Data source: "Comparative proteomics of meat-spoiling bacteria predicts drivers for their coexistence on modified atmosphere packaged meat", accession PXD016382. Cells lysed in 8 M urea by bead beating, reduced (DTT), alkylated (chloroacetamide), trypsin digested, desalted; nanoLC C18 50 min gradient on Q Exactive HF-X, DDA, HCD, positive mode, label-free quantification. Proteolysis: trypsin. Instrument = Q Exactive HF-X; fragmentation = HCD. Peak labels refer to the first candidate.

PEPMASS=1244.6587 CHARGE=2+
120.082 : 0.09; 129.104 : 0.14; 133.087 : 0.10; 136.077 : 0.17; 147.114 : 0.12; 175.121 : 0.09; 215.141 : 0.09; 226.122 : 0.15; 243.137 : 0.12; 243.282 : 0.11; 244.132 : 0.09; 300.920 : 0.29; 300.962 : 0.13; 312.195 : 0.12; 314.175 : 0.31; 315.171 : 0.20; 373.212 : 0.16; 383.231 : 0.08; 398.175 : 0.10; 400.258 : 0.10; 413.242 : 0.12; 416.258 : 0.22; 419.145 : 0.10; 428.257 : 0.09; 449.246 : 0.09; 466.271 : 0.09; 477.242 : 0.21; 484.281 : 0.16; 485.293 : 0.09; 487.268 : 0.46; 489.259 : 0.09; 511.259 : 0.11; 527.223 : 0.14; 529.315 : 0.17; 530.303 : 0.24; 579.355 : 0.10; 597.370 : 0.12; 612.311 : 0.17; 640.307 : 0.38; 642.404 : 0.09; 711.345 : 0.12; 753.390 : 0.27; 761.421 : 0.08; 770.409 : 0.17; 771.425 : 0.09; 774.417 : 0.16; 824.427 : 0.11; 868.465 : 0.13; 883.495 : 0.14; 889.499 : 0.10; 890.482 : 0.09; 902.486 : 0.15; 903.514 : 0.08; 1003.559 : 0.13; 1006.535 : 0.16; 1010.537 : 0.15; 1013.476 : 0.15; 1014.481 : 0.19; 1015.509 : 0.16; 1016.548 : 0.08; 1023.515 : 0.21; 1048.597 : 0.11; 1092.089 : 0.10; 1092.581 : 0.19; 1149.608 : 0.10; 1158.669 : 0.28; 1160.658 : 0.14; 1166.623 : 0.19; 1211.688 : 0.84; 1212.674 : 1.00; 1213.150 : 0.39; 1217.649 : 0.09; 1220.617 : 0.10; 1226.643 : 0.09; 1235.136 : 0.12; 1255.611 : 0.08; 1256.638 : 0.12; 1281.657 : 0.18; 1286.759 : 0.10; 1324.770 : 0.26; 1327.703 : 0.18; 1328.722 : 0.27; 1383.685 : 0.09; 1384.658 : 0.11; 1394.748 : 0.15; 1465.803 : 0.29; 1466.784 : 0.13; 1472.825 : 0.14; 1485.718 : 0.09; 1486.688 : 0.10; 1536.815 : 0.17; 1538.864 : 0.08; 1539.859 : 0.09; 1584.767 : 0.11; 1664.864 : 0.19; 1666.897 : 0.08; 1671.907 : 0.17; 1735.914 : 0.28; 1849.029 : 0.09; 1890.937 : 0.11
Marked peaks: 129.104 y1-H2O | 136.077 imm Y | 147.114 y1 | 215.141 a2 | 243.137 b2 | 314.175 b3 | 373.212 y3 | 398.175 int. AYY | 449.246 a4 | 477.242 b4 | 511.259 int. AYYI | 529.315 y4 | 612.311 a5 | 640.307 b5 | 642.404 y5 | 753.390 b6 | 824.427 b7 | 868.465 y15(2+) | 1003.559 y8 | 1006.535 y17(2+) | 1023.515 b9 | 1149.608 y9-NH3 | 1166.623 y9 | 1281.657 y10 | 1394.748 y11 | 1465.803 y12 | 1472.825 y13-CH4SO | 1485.718 b13 | 1536.815 y13 | 1664.864 y14 | 1735.914 y15 | 1849.029 y16
Potential peptides: {"IEAYYIAQAALDYTM[Oxidation]ILRPEK": "firm"}
Mods: oxidation on M15 | Share of listed intensity explained: 32% | Cleavages seen: 16 of 20 | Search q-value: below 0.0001 | Observed mass: 2487.303 Da